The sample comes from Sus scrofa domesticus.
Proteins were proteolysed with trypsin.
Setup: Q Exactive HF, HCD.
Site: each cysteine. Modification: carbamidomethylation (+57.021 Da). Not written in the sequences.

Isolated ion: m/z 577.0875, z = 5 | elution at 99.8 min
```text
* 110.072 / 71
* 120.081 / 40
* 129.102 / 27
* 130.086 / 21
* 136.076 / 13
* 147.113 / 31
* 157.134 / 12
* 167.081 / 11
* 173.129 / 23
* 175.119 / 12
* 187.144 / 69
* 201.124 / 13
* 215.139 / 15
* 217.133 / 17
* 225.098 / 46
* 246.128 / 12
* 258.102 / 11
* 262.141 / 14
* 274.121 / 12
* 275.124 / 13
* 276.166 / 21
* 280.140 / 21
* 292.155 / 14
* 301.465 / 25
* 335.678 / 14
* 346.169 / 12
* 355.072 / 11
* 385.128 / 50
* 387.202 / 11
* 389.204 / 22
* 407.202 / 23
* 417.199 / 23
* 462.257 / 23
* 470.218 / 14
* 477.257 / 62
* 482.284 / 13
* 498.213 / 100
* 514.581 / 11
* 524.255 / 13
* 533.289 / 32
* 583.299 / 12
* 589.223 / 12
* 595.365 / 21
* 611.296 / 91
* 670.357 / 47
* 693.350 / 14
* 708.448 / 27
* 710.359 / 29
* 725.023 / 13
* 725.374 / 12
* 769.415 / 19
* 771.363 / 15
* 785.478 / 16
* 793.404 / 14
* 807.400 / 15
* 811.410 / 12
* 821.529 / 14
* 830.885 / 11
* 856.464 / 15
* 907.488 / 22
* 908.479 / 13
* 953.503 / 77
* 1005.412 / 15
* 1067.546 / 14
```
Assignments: {"110.072": "immonium H", "120.081": "immonium F", "129.102": "y1-H2O", "130.086": "y1-NH3", "147.113": "y1", "173.129": "internal-VT-CO", "187.144": "internal-TL-CO", "201.124": "internal-VT", "215.139": "internal-TL", "225.098": "b2", "246.128": "internal-CL-CO", "262.141": "y2", "274.121": "internal-CL", "275.124": "internal-HH", "280.140": "internal-AAH", "335.678": "y6++", "385.128": "b3", "417.199": "internal-AAHH", "462.257": "y4", "470.218": "a4", "477.257": "y9++", "498.213": "b4", "514.581": "y14+++", "533.289": "y5", "583.299": "a5", "589.223": "internal-PDDFN", "611.296": "b5", "670.357": "y6", "710.359": "b6", "769.415": "y7", "771.363": "y14++", "793.404": "b7-H2O", "807.400": "b22+++", "811.410": "b7", "830.885": "y15-H2O++", "856.464": "y8", "953.503": "y9", "1067.546": "y10"}
Top hit: SHCLLVTLAAHHPDDFNPSVHASLDK
Match probability: 0.99
Other candidates: none
PTMs: only the fixed ones; Formula: C126H193N37O39S; Theoretical neutral mass: 2880.3977 Da; Precursor error: +1.2 ppm; Intensity explained: 74%; Cleavages seen: 16 of 25; Observed mass: 2880.401 Da; Order not shown by the fragments: S1-H2, L8-H12, P13-F16, S23-L24